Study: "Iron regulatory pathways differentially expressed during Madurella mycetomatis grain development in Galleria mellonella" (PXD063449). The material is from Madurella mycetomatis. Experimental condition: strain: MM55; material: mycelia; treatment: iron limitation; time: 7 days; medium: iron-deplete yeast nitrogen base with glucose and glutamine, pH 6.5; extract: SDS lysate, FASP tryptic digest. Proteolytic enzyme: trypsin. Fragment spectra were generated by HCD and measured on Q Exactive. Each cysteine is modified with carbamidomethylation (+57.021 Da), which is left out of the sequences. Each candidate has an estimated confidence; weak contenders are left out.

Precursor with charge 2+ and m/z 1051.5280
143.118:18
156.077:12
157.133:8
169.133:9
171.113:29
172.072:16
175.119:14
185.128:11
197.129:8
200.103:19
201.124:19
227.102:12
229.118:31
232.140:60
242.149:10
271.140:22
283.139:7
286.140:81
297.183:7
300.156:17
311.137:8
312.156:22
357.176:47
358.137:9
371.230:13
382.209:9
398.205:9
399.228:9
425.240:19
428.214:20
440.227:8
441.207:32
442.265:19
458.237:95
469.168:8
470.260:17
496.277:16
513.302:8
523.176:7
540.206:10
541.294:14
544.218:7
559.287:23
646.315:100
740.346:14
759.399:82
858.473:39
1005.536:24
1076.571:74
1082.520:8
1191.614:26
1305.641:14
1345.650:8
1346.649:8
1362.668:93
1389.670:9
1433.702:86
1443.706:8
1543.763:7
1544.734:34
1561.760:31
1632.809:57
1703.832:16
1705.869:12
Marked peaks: 143.118: a2; 157.133: int LA-CO; 171.113: b2; 172.072: int GN; 175.119: y1; 185.128: int LA; 200.103: int AQ; 201.124: int IS; 227.102: int PE; 229.118: int LD; 232.140: y2; 271.140: int AAQ; 286.140: b3; 300.156: int DLA; 358.137: int AGND; 371.230: a4; 399.228: b4; 440.227: y4-H2O; 441.207: y4-NH3; 442.265: a5; 458.237: y4; 470.260: b5; 513.302: a6; 541.294: b6; 559.287: y5; 646.315: y6; 759.399: y7; 858.473: y8; 1005.536: y9; 1076.571: y10; 1305.641: y12; 1345.650: y13-NH3; 1346.649: y13-NH3 iso1; 1362.668: y13; 1433.702: y14; 1543.763: b16; 1544.734: y15-NH3; 1561.760: y15; 1632.809: y16; 1703.832: y17
Candidate: GLDLAAQAGNDAFVISTPEGR (prob. 0.99)
Modified residues: none | Formula: C90H144N26O32 | Calculated monoisotopic mass: 2101.0440 Da | Mass error: -1.2 ppm | Share of listed intensity explained: 80% | Organism: Madurella mycetomatis | Observed mass: 2101.041 Da